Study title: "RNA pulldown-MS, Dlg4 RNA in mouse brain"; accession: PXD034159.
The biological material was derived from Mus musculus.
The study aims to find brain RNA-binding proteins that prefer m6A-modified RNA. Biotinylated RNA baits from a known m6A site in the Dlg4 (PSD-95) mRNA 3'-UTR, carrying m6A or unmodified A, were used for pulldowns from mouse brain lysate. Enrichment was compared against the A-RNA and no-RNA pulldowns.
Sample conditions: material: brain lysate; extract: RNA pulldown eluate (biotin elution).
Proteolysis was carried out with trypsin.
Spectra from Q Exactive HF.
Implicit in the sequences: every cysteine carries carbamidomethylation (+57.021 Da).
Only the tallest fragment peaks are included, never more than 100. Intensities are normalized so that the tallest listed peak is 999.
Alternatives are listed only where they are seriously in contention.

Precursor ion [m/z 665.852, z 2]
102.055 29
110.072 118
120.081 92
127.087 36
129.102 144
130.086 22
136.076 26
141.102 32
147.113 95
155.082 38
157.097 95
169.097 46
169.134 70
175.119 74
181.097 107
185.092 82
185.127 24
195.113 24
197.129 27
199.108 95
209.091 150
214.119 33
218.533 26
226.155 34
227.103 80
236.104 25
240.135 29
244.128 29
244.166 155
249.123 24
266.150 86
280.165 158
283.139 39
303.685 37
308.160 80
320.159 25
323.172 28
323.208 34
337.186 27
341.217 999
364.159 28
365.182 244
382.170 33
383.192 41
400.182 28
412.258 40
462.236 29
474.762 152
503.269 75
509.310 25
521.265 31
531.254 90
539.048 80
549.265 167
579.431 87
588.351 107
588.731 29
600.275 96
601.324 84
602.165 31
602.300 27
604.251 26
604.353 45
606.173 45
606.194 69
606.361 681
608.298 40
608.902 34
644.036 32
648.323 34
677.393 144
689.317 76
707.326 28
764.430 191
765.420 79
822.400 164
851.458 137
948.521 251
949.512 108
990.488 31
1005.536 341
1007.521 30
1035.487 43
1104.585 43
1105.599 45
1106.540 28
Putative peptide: EPVGPSSAPPAPPK
Posterior probability: 0.99
PTMs: none | Molecular formula: C60H95N15O19 | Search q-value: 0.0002 | Protein match: Regulation of nuclear pre-mRNA domain-containing protein 2 (Rprd2, Q6NXI6) | Protein positions: 1226-1239 | Protein's organism: Mus musculus | Precursor neutral mass: 1329.689 Da | Order not fixed by the main ion series: none
Explained peaks:
- a1, 102.06
- int(GP-CO), 127.09
- y1-H2O, 129.10
- y1-NH3, 130.09
- int(AP-CO), 141.10
- y1, 147.11
- int(GP), 155.08
- int(VG), 157.10
- int(AP), 169.10
- int(PV-CO), 169.13
- int(PS), 185.09
- int(PP), 195.11
- int(PV), 197.13
- a2, 199.11
- b2-H2O, 209.09
- y2-H2O, 226.16
- b2, 227.10
- y2, 244.17
- int(APP), 266.15
- b3-H2O, 308.16
- y3-H2O, 323.21
- int(APPA), 337.19
- y3, 341.22
- b4-H2O, 365.18
- b4, 383.19
- y4, 412.26
- b5-H2O, 462.24
- y10^2, 474.76
- y11^2, 503.27
- y5, 509.31
- b6-H2O, 549.27
- y13^2, 601.32
- y6, 606.36
- y7, 677.39
- b8-H2O, 707.33
- y8, 764.43
- b9, 822.40
- y9, 851.46
- y10, 948.52
- b11, 990.49
- y11, 1005.54